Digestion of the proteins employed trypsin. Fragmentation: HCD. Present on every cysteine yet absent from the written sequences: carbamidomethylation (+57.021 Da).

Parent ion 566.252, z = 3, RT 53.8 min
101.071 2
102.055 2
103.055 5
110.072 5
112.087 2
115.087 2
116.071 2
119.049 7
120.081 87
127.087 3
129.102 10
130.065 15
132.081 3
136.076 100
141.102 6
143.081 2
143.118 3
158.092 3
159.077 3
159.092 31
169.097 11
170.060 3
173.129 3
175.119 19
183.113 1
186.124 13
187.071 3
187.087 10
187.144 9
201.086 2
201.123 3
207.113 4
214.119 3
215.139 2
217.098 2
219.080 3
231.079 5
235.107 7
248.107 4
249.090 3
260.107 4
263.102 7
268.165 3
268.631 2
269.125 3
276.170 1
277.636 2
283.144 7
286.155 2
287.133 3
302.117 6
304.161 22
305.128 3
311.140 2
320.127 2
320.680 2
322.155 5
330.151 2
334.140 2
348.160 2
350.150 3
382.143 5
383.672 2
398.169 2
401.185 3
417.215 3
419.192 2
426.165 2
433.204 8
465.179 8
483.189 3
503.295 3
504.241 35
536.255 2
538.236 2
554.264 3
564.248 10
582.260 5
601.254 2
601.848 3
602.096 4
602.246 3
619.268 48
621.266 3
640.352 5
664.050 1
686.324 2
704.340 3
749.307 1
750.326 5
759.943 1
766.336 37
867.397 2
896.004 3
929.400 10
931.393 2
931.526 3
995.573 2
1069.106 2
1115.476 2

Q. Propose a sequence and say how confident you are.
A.
- YAM[Oxidation]TVWYFDAEER, 99%

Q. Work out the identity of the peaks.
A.
102.055: imm. E
112.087: imm. R-NH3
120.081: imm. F
136.076: imm. Y
158.092: y1-NH3
159.077: int DA-CO
159.092: imm. W
173.129: int TV-CO
175.119: y1
183.113: int TV-H2O
187.071: int DA
201.086: int AE
201.123: int TV
207.113: a2
217.098: b2-H2O
219.080: int AM[Oxidation]
231.079: int M[Oxidation]T-H2O
235.107: b2
249.090: int M[Oxidation]T
263.102: int FD
283.144: int YF-CO
286.155: int VW
287.133: y2-NH3
302.117: int AM[Oxidation]T-H2O
304.161: y2
311.140: int YF
320.127: int AM[Oxidation]T
322.155: int WY-CO
330.151: int M[Oxidation]TV-H2O
334.140: int FDA
348.160: int M[Oxidation]TV
350.150: int WY
382.143: b3
383.672: y6²⁺
419.192: b4-CH4SO
426.165: int YFD
433.204: y3
465.179: b4-H2O
483.189: b4
504.241: y4
554.264: a5
564.248: b5-H2O
582.260: b5
601.254: y5-H2O
602.246: y5-NH3
619.268: y5
704.340: b6-CH4SO
749.307: y6-NH3
750.326: b6-H2O
766.336: y6
867.397: b7-CH4SO
929.400: y7
931.393: b7
1115.476: y8

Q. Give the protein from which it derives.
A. Prolyl hydroxylase EGLN3 (EGLN3, Q9H6Z9), residues 206 to 218.

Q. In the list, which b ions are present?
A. b2, b3, b4, b5 and b7.

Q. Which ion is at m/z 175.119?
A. m/z 175.119 is assigned as y1, that is, the last residue (R), charge 1+.

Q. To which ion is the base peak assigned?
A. The ion at m/z 136.076 is imm. Y, corresponding to the immonium ion of tyrosine.